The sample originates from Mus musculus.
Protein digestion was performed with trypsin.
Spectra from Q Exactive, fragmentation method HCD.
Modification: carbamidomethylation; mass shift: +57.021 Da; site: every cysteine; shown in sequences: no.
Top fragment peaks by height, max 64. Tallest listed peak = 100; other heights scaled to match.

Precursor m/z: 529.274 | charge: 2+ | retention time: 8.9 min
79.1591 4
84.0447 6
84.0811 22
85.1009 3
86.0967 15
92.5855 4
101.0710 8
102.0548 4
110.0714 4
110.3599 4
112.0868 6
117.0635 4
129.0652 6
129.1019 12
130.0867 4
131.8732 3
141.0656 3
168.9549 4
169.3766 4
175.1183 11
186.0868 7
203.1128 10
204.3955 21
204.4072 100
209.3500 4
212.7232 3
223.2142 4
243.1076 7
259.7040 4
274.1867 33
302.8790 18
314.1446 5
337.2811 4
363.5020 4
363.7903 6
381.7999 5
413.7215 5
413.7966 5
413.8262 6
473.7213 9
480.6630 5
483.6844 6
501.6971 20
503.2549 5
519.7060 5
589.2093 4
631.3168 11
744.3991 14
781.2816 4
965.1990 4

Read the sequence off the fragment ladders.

The precursor appears at m/z 529.274 with charge 2+; its neutral mass is 1056.533 Da.

y-ion series, C-terminus onward, starting at 19.018 (water plus a proton):
y1 175.1183: +156.1005 = R
y2 274.1867: +99.0684 = V
y4 503.2549: +229.0682 = maybe D + N; order not shown
y5 631.3168: +128.0619 = Q
y6 744.3991: +113.0823 = L/I
Last y ion to whole peptide (MH+): 313.14 = a gap (residues unknown)

b ladder as read from the N-terminus, with a proton (1.007) as the base:
b 129.0652: +128.0579 = maybe Q, or A + G; order not shown
b 186.0868: +57.0216 = G
b 314.1446: +128.0578 = Q

Putting the steps together: [gap 128.0579]GQLQ[gap 229.0682]VR. This is not a full sequence. Read L as L or I.

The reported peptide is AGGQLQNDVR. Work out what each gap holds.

128.0579: AG, 128.059 by calculation
229.0682: ND, 229.070 by calculation
Calculated mass 1056.531 Da; observed 1056.533 Da.

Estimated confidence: 0.99
Matched peaks: 84.0447: imm. Q-17, 86.0967: imm. L/I, 101.0710: a2, 112.0868: imm. R-17, 129.0652: b2, 175.1183: y1, 186.0868: b3, 243.1076: int GGQ, 274.1867: y2, 314.1446: b4, 503.2549: y4, 631.3168: y5, 744.3991: y6